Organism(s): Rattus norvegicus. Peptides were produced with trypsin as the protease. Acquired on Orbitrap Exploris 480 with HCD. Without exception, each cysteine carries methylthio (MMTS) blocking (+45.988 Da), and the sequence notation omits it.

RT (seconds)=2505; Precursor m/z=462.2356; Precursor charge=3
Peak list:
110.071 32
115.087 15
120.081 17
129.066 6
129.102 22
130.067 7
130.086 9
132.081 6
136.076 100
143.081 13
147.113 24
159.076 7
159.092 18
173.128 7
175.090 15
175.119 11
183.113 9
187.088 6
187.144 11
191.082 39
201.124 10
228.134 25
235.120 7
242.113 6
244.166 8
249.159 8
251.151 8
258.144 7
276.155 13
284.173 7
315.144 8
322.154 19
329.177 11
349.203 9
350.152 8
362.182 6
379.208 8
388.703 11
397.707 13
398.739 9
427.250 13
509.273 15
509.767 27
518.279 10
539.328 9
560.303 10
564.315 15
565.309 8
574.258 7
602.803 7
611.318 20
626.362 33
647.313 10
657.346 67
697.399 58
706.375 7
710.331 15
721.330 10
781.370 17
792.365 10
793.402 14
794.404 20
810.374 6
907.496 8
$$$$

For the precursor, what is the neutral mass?
M = (m/z − 1.00728) × 3 = 1383.685 Da.

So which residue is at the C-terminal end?
Arginine (R).

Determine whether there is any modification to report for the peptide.
None.

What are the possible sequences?
YWQIHPHTFR
ID confidence: 0.99

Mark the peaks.
110.071 H immonium
120.081 F immonium
136.076 Y immonium
159.092 W immonium
175.119 y1
235.120 internal-HP
251.151 internal-IH
315.144 internal-WQ
322.154 a2
329.177 y5^2
350.152 b2
379.208 internal-QIH
388.703 y6-H2O^2
397.707 y6^2
509.273 y8-H2O^2
509.767 y8-NH3^2
518.279 y8^2
560.303 y4
574.258 b4-NH3
602.803 y9-NH3^2
611.318 y9^2
657.346 y5
710.331 b5-H2O
794.404 y6
907.496 y7

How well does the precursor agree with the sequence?
With a calculated m/z of 462.2352, the error comes to +1.0 ppm.